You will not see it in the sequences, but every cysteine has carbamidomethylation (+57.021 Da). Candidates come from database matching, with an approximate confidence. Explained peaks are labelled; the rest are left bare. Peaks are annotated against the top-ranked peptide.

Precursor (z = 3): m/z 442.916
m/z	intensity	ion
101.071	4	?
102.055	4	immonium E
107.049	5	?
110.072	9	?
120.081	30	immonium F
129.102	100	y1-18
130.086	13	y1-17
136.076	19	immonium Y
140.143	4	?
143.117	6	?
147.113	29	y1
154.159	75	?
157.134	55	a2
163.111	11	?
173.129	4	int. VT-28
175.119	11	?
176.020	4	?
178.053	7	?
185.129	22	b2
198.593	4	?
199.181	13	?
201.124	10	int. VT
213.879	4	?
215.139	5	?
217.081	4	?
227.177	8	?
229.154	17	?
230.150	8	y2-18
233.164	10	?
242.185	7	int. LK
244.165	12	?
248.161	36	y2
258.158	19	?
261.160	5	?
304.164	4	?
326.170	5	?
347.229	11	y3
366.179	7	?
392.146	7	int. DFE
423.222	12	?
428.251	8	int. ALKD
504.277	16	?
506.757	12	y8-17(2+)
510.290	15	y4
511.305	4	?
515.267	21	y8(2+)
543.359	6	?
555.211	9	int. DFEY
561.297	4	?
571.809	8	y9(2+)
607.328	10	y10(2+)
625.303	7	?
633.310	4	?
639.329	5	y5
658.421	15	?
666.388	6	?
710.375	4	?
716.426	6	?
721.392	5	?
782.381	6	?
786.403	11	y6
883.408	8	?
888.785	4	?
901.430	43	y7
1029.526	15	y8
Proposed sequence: LALKDFEYVTK
Certainty: almost certain, 99%
Calculated mass: 1325.7231 Da
Matched intensity: 59%
Bonds covered: 10 of 10
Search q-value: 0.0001
Precursor neutral mass: 1325.726 Da
Stretches of unproven order: none

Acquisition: Digestion was done with trypsin. Spectra were acquired by HCD fragmentation; the instrument was Q Exactive.